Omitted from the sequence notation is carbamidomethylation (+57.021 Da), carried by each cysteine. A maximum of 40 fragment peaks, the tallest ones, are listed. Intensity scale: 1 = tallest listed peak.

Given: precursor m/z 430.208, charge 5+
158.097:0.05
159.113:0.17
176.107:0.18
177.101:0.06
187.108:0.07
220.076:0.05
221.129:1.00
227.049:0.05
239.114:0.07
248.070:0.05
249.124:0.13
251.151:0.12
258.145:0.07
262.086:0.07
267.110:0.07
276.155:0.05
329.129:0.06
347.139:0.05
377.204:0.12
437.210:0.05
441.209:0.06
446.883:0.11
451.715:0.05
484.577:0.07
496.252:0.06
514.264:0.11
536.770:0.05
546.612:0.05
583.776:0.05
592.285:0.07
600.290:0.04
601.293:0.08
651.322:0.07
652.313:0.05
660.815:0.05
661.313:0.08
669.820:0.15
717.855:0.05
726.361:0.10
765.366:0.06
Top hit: TFTCSVLHEGLHNHHTEK (prob. 99%)
PTMs: only the fixed ones
Theoretical neutral mass: 2146.0014 Da
Backbone bonds with an ion: 12 of 17
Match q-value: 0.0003
Measured neutral mass: 2146.004 Da
Residues the ladder does not order: T1-F2, T3-C4, S5-V6, G10-L11, E17-K18
Annotation:
159.113: int(SV-CO)
187.108: int(SV)
220.076: int(CS-CO)
221.129: a2
239.114: int(HT)
248.070: int(CS)
249.124: b2
251.151: int(LH)
258.145: y2-H2O
262.086: int(TC)
267.110: int(HE)
276.155: y2
329.129: int(CSV-H2O)
347.139: int(CSV)
377.204: y3
446.883: y11 3+
451.715: y7 2+
484.577: y12 3+
496.252: y4-H2O
514.264: y4
536.770: y9 2+
546.612: y14 3+
592.285: y10-H2O 2+
601.293: y10 2+
651.322: y5
660.815: y11-H2O 2+
661.313: y11-NH3 2+
669.820: y11 2+
717.855: y12-NH3 2+
726.361: y12 2+
765.366: y6

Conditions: Protein cleavage by trypsin. Recorded with HCD fragmentation (instrument: Q Exactive HF).